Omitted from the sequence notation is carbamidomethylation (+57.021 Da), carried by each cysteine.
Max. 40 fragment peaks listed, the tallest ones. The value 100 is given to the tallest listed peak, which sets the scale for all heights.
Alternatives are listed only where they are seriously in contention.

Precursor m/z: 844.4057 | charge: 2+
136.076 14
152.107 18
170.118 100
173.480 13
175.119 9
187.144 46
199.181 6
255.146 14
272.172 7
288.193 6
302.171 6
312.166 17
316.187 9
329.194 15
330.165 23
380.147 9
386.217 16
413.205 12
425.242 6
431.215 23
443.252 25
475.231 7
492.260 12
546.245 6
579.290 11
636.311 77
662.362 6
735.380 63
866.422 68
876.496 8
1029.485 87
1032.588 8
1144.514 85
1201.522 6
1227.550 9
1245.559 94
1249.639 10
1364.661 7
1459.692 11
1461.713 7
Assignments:
mz,ion
136.076,Imm-Y
175.119,y1
255.146,y2-NH3
272.172,y2
288.193,int K(hib)T-CO
302.171,int DK(hib)-CO
312.166,y3-NH3
316.187,int K(hib)T
329.194,y3
330.165,int DK(hib)
380.147,int TDY
413.205,int DK(hib)T-H2O
425.242,b3-H2O
431.215,int DK(hib)T
443.252,b3
475.231,y4-NH3
492.260,y4
546.245,int DK(hib)TD
579.290,y5
636.311,y6
735.380,y7
866.422,y8
1029.485,y9
1144.514,y10
1227.550,y11-H2O
1245.559,y11
1459.692,y12
Leading candidate: IDK(hib)TDYMVGSYGPR
Confidence in the match: fairly high
Competing matches: none
Modifications: hydroxyisobutyrylation on K3
Formula: C74H114N18O25S
Calculated mass: 1686.7923 Da
Error: +2.7 ppm
Explained intensity: 74%
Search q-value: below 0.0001
From protein: Rho GDP-dissociation inhibitor 1 (Arhgdia, Q99PT1)
Organism: Mus musculus
Neutral mass: 1686.797 Da

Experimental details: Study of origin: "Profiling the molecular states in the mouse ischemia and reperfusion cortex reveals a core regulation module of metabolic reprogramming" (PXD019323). Source organism: Mus musculus. Proteolysis was carried out with trypsin. Instrument used: Q Exactive Plus. Fragmentation used: HCD.